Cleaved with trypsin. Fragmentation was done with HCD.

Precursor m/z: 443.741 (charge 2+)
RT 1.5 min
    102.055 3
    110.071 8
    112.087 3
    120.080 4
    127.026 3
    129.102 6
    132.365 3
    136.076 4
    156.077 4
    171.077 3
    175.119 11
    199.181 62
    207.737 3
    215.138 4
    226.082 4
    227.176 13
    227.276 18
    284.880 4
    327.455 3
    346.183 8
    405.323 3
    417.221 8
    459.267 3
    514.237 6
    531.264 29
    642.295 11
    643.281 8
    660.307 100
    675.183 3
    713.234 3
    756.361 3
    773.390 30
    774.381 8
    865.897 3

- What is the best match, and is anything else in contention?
  IIENAGNR
P(correct): 0.99
Next best: none

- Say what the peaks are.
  {"175.12": "y_1", "346.18": "y_3", "417.22": "y_4", "531.26": "y_5", "660.31": "y_6", "773.39": "y_7", "227.18": "b_2", "514.24": "y_5-NH3", "642.30": "y_6-H2O", "643.28": "y_6-NH3", "756.36": "y_7-NH3", "199.18": "a_2", "102.06": "immonium E", "112.09": "immonium R-NH3"}

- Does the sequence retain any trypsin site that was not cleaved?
  None.

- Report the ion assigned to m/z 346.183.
  The peak at m/z 346.183 is the ion y_3, which here means the last 3 residues (GNR), charge 1+.

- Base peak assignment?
  The peak at m/z 660.307 belongs to y_6, i.e. the last 6 residues (ENAGNR), charge 1+.

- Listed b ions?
  b2.